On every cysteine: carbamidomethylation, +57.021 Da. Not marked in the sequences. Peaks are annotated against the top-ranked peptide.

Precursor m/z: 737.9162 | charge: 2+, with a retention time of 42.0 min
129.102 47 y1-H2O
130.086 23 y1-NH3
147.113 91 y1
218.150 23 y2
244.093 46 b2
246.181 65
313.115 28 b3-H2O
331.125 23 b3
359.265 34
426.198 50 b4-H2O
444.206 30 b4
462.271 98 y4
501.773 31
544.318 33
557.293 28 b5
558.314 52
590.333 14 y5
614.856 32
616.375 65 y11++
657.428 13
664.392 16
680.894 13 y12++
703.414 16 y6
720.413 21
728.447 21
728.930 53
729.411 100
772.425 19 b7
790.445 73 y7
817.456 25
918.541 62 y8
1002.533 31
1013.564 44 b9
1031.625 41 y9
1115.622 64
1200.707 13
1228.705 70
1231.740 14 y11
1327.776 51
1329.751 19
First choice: NESLLKSLQPFAK, probability 0.99
Modified residues: none
Chemical formula: C67H111N17O20
Calculated monoisotopic mass: 1473.8191 Da
Error: -0.9 ppm
Cleavages seen: 11 of 12
Measured neutral mass: 1473.818 Da
Looks chimeric with: LRTGFLEQGLLVK, 2+, precursor 737.44. Ions: y2 246.181; y3 359.265; y6 657.428; b7 817.456; b9 1002.533; b10 1115.622; b11 1228.705; b12 1327.776

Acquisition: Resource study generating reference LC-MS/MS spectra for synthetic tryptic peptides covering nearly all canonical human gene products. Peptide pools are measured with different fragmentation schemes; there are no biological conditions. Conditions of this sample: run type: standard. Which fragmentation method? HCD. No biological sample was used; the peptides were synthesised.